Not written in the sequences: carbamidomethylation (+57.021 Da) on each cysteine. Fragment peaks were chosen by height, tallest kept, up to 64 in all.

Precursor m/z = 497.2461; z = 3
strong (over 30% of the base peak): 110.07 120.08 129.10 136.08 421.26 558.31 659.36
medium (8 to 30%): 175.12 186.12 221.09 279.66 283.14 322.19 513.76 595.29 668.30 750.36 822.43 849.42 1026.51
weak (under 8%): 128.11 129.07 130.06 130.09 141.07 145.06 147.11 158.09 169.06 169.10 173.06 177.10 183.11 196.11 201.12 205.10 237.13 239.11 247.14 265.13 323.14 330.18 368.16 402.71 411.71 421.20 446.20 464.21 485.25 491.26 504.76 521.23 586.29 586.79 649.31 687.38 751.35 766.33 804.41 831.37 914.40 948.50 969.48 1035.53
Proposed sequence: DGKYGFYTHVFR 0.99
PTMs: none | Matched intensity: 73% | Cleavages seen: 10 of 11 | Order not shown by the fragments: D1-G2
Fragment ions: 175.12 is y1, 322.19 is y2, 421.26 is y3, 558.31 is y4, 279.66 is y4^2, 659.36 is y5, 330.18 is y5^2, 822.43 is y6, 411.71 is y6^2, 969.48 is y7, 485.25 is y7^2, 1026.51 is y8, 513.76 is y8^2, 595.29 is y9^2, 173.06 is b2, 464.21 is b4, 521.23 is b5, 668.30 is b6, 831.37 is b7, 158.09 is y1-NH3, 804.41 is y6-H2O, 402.71 is y6-H2O^2, 504.76 is y8-H2O^2, 586.29 is y9-H2O^2, 283.14 is b3-H2O, 446.20 is b4-H2O, 914.40 is b8-H2O, 145.06 is a2, 177.10 is int. GF-CO, 186.12 is int. GK, 205.10 is int. GF, 221.09 is int. YG, 237.13 is int. HV, 239.11 is int. TH, 247.14 is int. VF, 368.16 is int. YGF, 110.07 is imm(H), 120.08 is imm(F), 136.08 is imm(Y)

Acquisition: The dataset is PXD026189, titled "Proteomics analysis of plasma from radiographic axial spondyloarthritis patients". The origin of the sample is Homo sapiens. The sample: material: depleted plasma; treatment: adalimumab; clinical group: axial spondyloarthritis, non-responder. Digestion: trypsin. The mass spectrometer was Q Exactive HF.